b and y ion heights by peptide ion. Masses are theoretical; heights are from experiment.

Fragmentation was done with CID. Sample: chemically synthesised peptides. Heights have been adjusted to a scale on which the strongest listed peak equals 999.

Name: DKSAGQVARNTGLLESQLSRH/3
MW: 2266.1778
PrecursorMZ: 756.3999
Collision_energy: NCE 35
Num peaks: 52
230.114 1 b5++
244.129 72 b2
294.143 10 b6++
312.178 54 y2
320.680 14 y5++
331.161 49 b3
364.196 41 y6++
379.196 11 b8++
399.210 154 y3
402.198 41 b4
428.717 34 y7++
457.246 27 b9++
459.220 36 b5
485.259 94 y8++
512.294 212 y4
514.268 54 b10++
564.791 78 b11++
570.312 87 y10++
587.278 63 b6
593.302 119 b12++
620.836 61 y11++
640.353 261 y5
649.844 244 b13++
686.347 178 b7
706.386 526 b14++
727.385 697 y6
757.384 3 b8
770.908 265 b15++
791.426 269 y14++
814.424 99 b16++
840.961 171 y15++
856.427 609 y7
878.453 107 b17++
904.990 147 y16++
913.485 78 b9
934.995 448 b18++
969.511 999 y8
978.511 129 b19++
1027.528 63 b10
1076.583 8 y20++
1082.595 56 y9
1128.576 26 b11
1139.617 95 y10
1185.597 28 b12
1240.664 12 y11
1298.681 69 b13
1354.707 9 y12
1411.765 17 b14
1510.808 1 y13
1540.808 12 b15
1581.846 1 y14
1627.840 1 b16

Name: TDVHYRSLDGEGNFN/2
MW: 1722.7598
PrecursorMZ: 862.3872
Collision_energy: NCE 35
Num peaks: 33
280.129 35 y2
316.150 2 b3
394.172 13 y3
430.206 7 b7++
451.194 40 y4
453.209 79 b4
544.262 17 b9++
580.236 11 y5
616.273 97 b5
636.286 7 y11++
637.258 282 y6
637.294 282 b11++
665.805 44 b12++
704.816 208 y12++
722.826 383 b13++
752.285 72 y7
754.350 582 y13++
772.374 161 b6
796.360 999 b14++
811.863 13 y14++
865.369 1 y8
952.401 48 y9
972.490 200 b8
1087.517 571 b9
1108.502 132 y10
1144.538 57 b10
1271.565 172 y11
1273.581 304 b11
1330.602 48 b12
1408.624 17 y12
1444.645 42 b13
1507.692 1 y13
1591.714 5 b14

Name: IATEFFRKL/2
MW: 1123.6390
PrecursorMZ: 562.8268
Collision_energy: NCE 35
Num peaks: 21
185.128 59 b2
260.197 31 y2
282.187 1 y4++
286.176 49 b3
355.721 76 y5++
415.219 30 b4
416.298 82 y3
420.242 29 y6++
433.232 38 b7++
470.766 999 y7++
497.279 270 b8++
506.285 929 y8++
562.287 5 b5
563.366 4 y4
709.356 17 b6
710.435 333 y5
839.477 141 y6
865.457 59 b7
940.525 240 y7
993.552 29 b8
1011.562 47 y8

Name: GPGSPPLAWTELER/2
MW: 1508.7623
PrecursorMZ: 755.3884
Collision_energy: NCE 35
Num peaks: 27
212.103 1 b3
299.135 26 b4
304.162 7 y2
396.188 6 b5
417.246 12 y3
493.241 1 b6
509.272 1 y8++
546.288 10 y4
557.798 22 y9++
606.325 999 b7
647.336 40 y5
649.841 12 y11++
677.362 24 b8
678.351 11 y12++
726.878 11 y13++
833.415 63 y6
863.441 16 b9
904.452 53 y7
964.489 4 b10
1017.536 12 y8
1093.531 4 b11
1114.589 80 y9
1206.615 3 b12
1211.642 231 y10
1298.674 6 y11
1335.658 5 b13
1355.695 12 y12

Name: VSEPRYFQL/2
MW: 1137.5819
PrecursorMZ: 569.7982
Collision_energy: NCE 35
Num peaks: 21
187.108 36 b2
260.160 65 y2
285.156 2 b5++
316.150 43 b3
366.687 7 b6++
407.229 25 y3
412.227 45 y6++
413.203 15 b4
440.222 35 b7++
476.748 117 y7++
504.251 999 b8++
520.264 62 y8++
569.304 5 b5
570.292 3 y4
726.393 16 y5
732.367 48 b6
823.446 472 y6
879.436 211 b7
952.489 143 y7
1007.495 93 b8
1039.521 47 y8